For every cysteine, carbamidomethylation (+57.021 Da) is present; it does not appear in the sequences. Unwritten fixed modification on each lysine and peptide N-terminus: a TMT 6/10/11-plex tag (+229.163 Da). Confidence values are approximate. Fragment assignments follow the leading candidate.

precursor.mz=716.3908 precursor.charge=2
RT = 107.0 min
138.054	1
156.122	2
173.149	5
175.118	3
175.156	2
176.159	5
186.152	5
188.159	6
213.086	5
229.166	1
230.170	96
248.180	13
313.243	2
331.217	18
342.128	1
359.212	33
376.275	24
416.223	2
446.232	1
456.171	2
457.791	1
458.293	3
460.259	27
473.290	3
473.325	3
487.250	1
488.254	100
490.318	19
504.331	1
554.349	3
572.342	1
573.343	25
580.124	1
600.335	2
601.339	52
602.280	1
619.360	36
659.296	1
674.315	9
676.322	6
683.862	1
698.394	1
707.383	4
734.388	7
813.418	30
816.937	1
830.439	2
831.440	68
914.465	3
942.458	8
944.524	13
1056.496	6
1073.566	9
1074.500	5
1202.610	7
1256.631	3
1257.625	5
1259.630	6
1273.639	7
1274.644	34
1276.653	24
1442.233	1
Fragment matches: 376.28 = y(1) +K | 490.32 = y(2) +N | 619.36 = y(3) +E | 734.39 = y(4) +D | 831.44 = y(5) +P | 416.22 = y(5)++ | 944.52 = y(6) +L | 1073.57 = y(7) +E | 359.21 = b(1) +E | 488.25 = b(2) +E | 601.34 = b(3) +L | 698.39 = b(4) +P | 813.42 = b(5) +D | 942.46 = b(6) +E | 1056.50 = b(7) +N | 473.29 = y(2)-NH3 | 331.22 = a(1) | 460.26 = a(2) | 573.34 = a(3) | 914.47 = a(6) | 707.38 = precursor-H2O++ | 213.09 = internal PD | 342.13 = internal PDE | 456.17 = internal PDEN | 230.17 = tag ion
Rank 1: EELPDENK
Match probability: 0.99
PTMs: only the fixed ones
Chemical formula: C56[13C]8H104N12[15N]2O22
Monoisotopic mass: 1430.7659 Da
Mass error: +0.8 ppm
Matched intensity: 77%
Cleavages seen: 7 of 7
Source protein: Caveolae-associated protein 2 (CAVIN2, O95810)
Location: 184-191
Organism: Homo sapiens
Measured neutral mass: 1430.767 Da
Stretches of unproven order: none

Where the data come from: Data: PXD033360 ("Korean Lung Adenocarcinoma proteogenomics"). Taxonomy: Homo sapiens. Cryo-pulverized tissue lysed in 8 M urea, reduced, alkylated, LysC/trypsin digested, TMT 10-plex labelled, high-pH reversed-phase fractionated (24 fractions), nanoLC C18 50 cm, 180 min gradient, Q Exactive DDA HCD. The sample: material: lung tissue; clinical group: never-smoker lung adenocarcinoma without EGFR or ALK alteration; extract: tryptic peptides, high-pH reversed-phase fraction, global proteome; fraction: 1. Digestion enzyme: trypsin. Data were collected with HCD fragmentation on Q Exactive.